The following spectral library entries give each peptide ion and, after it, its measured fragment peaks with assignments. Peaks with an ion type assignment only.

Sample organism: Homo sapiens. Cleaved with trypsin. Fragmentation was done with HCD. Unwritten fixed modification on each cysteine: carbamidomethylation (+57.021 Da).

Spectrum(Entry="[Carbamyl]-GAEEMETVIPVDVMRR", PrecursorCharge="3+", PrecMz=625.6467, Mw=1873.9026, mz_values=[102.056, 172.072, 175.120, 301.116, 436.745, 493.289, 593.345, 648.861, 657.868, 658.368, 723.387, 779.399, 787.908, 855.458, 872.484], intensity_values=[0.370, 0.795, 0.322, 0.486, 0.713, 0.430, 0.756, 0.297, 0.596, 0.611, 1.000, 0.307, 0.855, 0.406, 0.368], assignment=["imm. E", "b2", "y1", "b3", "y7²⁺", "y8²⁺", "y10²⁺", "y11-H2O²⁺", "y11²⁺", "y11²⁺+i", "y12²⁺", "y13-NH3²⁺", "y13²⁺", "y7-NH3", "y7"])
How sure: 0.99

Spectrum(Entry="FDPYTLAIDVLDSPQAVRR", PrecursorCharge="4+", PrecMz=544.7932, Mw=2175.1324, mz_values=[120.082, 157.134, 175.119, 185.129, 187.109, 215.104, 229.119, 233.130, 235.108, 261.124, 263.104, 300.157, 344.161, 355.209, 362.171, 363.722, 407.240, 464.753, 475.258, 521.296, 570.830, 606.259, 619.835, 624.269, 628.344, 684.887, 685.388, 709.409, 719.348, 737.353, 790.383, 808.390, 827.466, 911.465], intensity_values=[0.192, 0.059, 0.089, 0.044, 0.102, 0.041, 0.112, 0.149, 0.086, 0.122, 0.065, 0.056, 0.163, 0.052, 0.125, 0.103, 1.000, 0.368, 0.051, 0.625, 0.561, 0.063, 0.049, 0.108, 0.880, 0.215, 0.233, 0.058, 0.075, 0.146, 0.063, 0.205, 0.120, 0.081], assignment=["imm. F", "internal LA-CO", "y1", "internal LA", "internal DV-CO", "internal DV", "internal ID", "internal PY-CO", "a2", "internal PY", "b2", "internal AID", "internal PYT-H2O", "y6-NH3²⁺", "internal PYT", "y6²⁺", "y7²⁺", "y8²⁺", "internal PYTL", "y9²⁺", "y10²⁺", "b5-H2O", "y11-NH3²⁺", "b5", "y11²⁺", "y12²⁺", "y12²⁺+i", "y6-NH3", "b6-H2O", "b6", "b7-H2O", "b7", "y15²⁺", "y8-NH3"])
How sure: 0.99

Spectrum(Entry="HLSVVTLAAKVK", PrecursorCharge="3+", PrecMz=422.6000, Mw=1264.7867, mz_values=[110.072, 129.102, 130.086, 147.113, 187.144, 200.140, 215.139, 223.155, 246.181, 251.150, 258.679, 271.177, 286.178, 319.187, 320.172, 338.182, 370.245, 374.276, 384.261, 419.240, 437.251, 445.313, 508.322, 516.351, 536.320, 619.357, 629.435, 637.367, 730.480], intensity_values=[0.253, 0.692, 0.096, 0.146, 0.242, 0.183, 0.090, 0.208, 0.162, 0.619, 0.077, 0.133, 0.080, 0.104, 0.125, 0.202, 0.322, 0.145, 0.074, 0.466, 0.628, 0.453, 0.118, 1.000, 0.468, 0.466, 0.350, 0.250, 0.282], assignment=["imm. H", "y1-H2O", "y1-NH3", "y1", "internal TL-CO", "internal AK", "internal TL", "a2", "y2", "b2", "y5²⁺", "internal AAK", "internal SVV", "b6²⁺", "b3-H2O", "b3", "internal AAKV", "y3", "internal LAAK", "b4-H2O", "b4", "y4", "a5", "y5", "b5", "b6-H2O", "y6", "b6", "y7"])
How sure: 0.90

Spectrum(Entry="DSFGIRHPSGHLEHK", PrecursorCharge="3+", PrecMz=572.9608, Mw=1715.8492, mz_values=[110.072, 120.082, 129.103, 130.087, 147.114, 175.072, 203.067, 207.114, 266.162, 267.110, 284.173, 395.206, 443.732, 452.738, 566.956, 567.291, 596.290, 596.791, 676.348, 684.371, 684.872, 717.353, 717.855, 720.383, 757.907, 758.402, 785.410, 795.392, 807.416, 813.404], intensity_values=[0.891, 1.000, 0.574, 0.346, 0.435, 0.382, 0.158, 0.116, 0.288, 0.111, 0.327, 0.131, 0.143, 0.268, 0.088, 0.134, 0.135, 0.139, 0.283, 0.175, 0.204, 0.164, 0.175, 0.099, 0.097, 0.138, 0.117, 0.098, 0.089, 0.310], assignment=["imm. H", "imm. F", "y1-H2O", "y1-NH3", "y1", "a2", "b2", "y3²⁺", "y2-H2O", "internal EH", "y2", "y3-H2O", "y8-H2O²⁺", "y8²⁺", "p-H2O³⁺", "p-NH3³⁺", "b11²⁺", "b11²⁺+i", "b6", "y12²⁺", "y12²⁺+i", "b13²⁺", "b13²⁺+i", "y6", "y13²⁺", "y13²⁺+i", "a7", "b7-H2O", "y7", "b7"])
How sure: 0.99